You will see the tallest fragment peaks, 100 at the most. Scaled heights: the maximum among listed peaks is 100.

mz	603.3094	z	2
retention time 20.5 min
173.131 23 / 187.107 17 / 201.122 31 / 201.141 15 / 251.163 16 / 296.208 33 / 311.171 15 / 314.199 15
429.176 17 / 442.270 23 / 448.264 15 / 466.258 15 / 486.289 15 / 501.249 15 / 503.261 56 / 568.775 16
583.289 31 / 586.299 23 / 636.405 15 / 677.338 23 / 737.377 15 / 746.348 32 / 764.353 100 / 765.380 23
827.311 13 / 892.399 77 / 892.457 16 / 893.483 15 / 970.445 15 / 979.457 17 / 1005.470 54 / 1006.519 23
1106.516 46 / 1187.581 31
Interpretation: VTLQSTNWEK
Conf.: firm, 99%
PTMs: none | Elemental formula: C53H84N14O18 | Intensity explained: 56% | Order taken from the database: T6-K10
Annotation:
  764.353 y6
  892.399 y7
  503.261 y8 2+
  1005.470 y8
  1106.516 y9
  296.208 b3-H2O
  746.348 y6-H2O
  201.122 b2
  173.131 a2
  442.270 b4
  677.338 y5
  314.199 b3

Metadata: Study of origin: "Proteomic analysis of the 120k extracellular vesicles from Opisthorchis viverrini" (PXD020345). Organism: Opisthorchis viverrini. Sample details: material: 120k extracellular vesicles from adult worm excretory/secretory products; medium: RPMI 1640 with 1% glucose; extract: intravesicular cargo proteins (sonication release); fraction: gel slice 4. Digested with trypsin. Instrument for these spectra: TripleTOF 6600.